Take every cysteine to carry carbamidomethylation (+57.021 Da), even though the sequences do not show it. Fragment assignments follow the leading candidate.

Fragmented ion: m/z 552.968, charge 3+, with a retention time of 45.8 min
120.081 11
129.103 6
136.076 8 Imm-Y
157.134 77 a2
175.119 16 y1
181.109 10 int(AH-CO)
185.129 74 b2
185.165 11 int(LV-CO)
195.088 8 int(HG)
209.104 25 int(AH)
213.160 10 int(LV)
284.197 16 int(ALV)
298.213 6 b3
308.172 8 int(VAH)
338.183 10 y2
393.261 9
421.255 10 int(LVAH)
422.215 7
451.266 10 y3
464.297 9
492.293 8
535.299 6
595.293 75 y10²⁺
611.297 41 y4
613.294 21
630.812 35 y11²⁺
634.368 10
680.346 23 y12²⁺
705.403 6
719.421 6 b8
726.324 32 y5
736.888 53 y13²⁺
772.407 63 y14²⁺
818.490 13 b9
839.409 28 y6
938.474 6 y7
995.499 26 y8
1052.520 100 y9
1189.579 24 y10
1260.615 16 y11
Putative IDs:
  IALVAHGGVLDCLYR, probability 0.99
Chemical formula: C74H121N21O20S | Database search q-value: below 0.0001 | Taxon: Cupriavidus necator | Observed mass: 1655.882 Da | Order taken from the database: none

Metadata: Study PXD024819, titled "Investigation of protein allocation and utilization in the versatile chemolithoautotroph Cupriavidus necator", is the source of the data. organism=Cupriavidus necator H16. Recorded for this sample: strain: H16 (DSM 428); genome: GCA_000009285.2; material: whole cells; setting: chemostat steady state; medium: minimal medium, ammonium limitation (fructose carbon source); dilution rate: 0.25 per hour. Digestion of the proteins employed trypsin. Acquired on Q Exactive HF with HCD.